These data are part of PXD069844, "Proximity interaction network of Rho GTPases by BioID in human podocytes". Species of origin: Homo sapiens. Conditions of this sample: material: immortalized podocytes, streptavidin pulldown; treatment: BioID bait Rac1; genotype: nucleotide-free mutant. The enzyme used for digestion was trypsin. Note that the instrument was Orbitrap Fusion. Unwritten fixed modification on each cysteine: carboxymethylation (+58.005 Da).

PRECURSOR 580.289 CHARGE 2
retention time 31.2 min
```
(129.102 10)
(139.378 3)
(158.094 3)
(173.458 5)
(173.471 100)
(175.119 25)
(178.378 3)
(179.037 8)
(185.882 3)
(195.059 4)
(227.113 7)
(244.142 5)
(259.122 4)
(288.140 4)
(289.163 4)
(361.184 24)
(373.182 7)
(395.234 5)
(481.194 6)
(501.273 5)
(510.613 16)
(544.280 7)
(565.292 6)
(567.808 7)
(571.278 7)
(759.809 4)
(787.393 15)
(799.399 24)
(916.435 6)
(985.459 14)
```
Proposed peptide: SREPLTDADR
Probability correct: 0.90
PTMs: none; Calculated mass: 1158.5629 Da; Share of listed intensity explained: 40%; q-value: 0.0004; Taxon: Homo sapiens; Order not fixed by the main ion series: S1-R2, P4-D7, A8-D9
Peak assignments:
ion	m/z
y1	175.12
y3	361.18
y7	787.39
y8	916.44
b2	244.14
b3	373.18
b7	799.40
b9	985.46
y1-NH3	158.09
b2-NH3	227.11
precursor-H2O 2+	571.28